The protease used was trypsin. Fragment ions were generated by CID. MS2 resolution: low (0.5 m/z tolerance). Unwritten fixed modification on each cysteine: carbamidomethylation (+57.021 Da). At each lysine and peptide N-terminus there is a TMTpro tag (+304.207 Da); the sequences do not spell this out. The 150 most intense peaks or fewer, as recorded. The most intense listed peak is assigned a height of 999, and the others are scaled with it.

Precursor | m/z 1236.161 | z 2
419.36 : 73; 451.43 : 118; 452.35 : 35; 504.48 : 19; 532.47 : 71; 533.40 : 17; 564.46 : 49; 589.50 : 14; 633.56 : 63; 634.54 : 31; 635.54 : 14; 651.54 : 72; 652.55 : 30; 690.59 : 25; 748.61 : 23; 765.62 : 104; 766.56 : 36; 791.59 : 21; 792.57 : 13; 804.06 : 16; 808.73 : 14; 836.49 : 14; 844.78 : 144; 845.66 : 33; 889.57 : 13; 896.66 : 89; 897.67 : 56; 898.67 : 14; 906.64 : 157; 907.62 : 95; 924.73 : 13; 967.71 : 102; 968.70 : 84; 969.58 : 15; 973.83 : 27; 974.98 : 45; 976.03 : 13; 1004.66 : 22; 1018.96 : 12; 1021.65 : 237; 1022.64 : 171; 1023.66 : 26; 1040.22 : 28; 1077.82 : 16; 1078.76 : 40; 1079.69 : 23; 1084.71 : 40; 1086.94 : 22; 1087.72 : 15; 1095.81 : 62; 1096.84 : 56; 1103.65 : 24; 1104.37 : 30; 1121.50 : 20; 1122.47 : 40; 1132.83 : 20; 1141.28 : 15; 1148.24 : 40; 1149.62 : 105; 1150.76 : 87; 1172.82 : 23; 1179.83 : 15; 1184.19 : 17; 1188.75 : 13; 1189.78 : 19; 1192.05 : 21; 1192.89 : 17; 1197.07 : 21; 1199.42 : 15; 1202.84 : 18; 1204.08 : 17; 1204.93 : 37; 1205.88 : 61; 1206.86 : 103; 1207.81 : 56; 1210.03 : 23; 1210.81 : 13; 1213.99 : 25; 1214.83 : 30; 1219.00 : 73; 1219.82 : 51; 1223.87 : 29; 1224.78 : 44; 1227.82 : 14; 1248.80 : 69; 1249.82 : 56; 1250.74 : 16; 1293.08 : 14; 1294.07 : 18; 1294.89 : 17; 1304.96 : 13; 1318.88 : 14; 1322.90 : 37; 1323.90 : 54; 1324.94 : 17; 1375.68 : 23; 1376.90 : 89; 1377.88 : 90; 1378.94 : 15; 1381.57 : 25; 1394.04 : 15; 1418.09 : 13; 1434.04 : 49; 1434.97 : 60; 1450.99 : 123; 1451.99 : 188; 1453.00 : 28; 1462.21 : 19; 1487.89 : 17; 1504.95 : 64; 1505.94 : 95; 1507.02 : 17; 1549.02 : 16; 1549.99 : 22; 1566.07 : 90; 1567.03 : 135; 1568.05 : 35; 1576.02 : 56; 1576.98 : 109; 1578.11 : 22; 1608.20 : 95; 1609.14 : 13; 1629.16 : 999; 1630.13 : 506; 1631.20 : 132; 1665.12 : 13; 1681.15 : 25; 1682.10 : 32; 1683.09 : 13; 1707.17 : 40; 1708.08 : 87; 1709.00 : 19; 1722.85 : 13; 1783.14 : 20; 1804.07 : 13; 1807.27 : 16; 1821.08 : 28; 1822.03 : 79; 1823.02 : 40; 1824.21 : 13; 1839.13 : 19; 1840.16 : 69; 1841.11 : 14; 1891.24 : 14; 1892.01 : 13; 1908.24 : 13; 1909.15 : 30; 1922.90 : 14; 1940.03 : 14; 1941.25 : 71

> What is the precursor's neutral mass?
2470.307 Da, the result of (m/z minus 1.00728) times 2.

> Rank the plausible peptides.
  NITGTDDQVQQAMNSLK | 0.99

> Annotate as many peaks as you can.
{"451.43": "y1", "564.46": "y2", "651.54": "y3", "765.62": "y4", "896.66": "y5", "967.71": "y6", "1095.81": "y7", "1223.87": "y8", "1322.90": "y9", "1450.99": "y10", "1566.07": "y11", "419.36": "b1", "532.47": "b2", "690.59": "b4", "791.59": "b5", "906.64": "b6", "1021.65": "b7", "1149.62": "b8", "1248.80": "b9", "1376.90": "b10", "1504.95": "b11", "1576.02": "b12", "748.61": "y4-NH3", "1078.76": "y7-NH3", "1205.88": "y8-H2O", "1206.86": "y8-NH3", "1822.03": "y14-NH3", "1004.66": "b7-NH3", "452.35": "y1 13C", "533.40": "b2 13C", "652.55": "y3 13C", "766.56": "y4 13C", "792.57": "b5 13C", "897.67": "y5 13C", "907.62": "b6 13C", "1022.64": "b7 13C", "1079.69": "y7-NH3 13C", "1150.76": "b8 13C", "1207.81": "y8-NH3 13C", "1249.82": "b9 13C", "1377.88": "b10 13C", "1823.02": "y14-NH3 13C"}

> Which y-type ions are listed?
y1, y2, y3, y4, y5, y6, y7, y8, y9, y10 and y11.

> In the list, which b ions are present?
b1, b2, b4, b5, b6, b7, b8, b9, b10, b11 and b12.